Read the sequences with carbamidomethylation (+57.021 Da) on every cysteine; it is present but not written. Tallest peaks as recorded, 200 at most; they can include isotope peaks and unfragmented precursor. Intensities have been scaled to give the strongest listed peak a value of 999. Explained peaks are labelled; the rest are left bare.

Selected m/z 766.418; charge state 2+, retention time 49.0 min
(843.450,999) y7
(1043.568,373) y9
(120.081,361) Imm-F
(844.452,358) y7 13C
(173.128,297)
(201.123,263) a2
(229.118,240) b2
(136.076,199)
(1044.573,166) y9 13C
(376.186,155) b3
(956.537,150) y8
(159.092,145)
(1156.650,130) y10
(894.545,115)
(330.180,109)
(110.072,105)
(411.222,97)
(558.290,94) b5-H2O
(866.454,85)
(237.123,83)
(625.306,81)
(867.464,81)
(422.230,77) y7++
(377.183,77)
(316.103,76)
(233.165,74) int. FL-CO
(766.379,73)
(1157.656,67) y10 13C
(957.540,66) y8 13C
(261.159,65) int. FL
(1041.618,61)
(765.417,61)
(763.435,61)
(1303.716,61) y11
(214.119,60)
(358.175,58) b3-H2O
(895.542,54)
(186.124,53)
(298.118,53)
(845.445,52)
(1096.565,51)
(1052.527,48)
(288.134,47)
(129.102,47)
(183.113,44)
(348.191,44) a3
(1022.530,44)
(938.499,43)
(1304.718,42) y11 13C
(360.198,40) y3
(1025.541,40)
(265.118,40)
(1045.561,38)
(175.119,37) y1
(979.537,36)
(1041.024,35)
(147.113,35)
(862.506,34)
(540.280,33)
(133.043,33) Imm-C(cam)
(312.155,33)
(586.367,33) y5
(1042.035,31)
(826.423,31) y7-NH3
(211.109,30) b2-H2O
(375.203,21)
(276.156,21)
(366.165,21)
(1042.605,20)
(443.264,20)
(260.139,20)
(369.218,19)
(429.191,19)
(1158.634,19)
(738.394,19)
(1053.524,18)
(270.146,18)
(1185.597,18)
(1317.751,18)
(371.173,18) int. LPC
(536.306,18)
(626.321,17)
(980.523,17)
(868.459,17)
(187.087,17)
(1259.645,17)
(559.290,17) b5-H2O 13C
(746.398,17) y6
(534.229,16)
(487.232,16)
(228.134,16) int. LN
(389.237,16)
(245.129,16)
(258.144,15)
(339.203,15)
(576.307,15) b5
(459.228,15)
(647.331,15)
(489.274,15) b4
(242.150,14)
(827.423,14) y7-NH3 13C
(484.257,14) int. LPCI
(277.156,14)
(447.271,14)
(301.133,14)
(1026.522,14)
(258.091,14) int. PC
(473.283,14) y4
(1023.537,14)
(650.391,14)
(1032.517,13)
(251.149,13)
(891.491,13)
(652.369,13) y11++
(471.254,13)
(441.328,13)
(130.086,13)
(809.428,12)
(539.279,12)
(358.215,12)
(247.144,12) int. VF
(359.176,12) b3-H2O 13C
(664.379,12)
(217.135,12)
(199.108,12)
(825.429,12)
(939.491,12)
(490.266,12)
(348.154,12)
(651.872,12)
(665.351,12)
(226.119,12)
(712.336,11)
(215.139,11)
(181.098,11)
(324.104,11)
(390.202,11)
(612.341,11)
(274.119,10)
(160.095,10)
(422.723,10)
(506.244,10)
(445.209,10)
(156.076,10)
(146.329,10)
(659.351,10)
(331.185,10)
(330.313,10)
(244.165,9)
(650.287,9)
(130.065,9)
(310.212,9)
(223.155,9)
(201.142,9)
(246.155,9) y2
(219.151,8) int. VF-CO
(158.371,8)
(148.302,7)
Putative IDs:
#1 EVFLSLPCILNAR [0.99]
Modifications: only the fixed ones | Elemental formula: C69H114N18O19S | Theoretical neutral mass: 1530.8228 Da | Explained intensity: 53% | Bonds covered: 11 of 12 | Organism: Homo sapiens | Precursor neutral mass: 1530.821 Da

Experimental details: The biological source of the sample is Homo sapiens. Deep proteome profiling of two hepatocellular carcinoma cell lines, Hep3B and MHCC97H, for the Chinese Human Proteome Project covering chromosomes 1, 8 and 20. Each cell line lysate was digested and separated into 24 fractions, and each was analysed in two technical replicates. The experiment used HCD for fragmentation.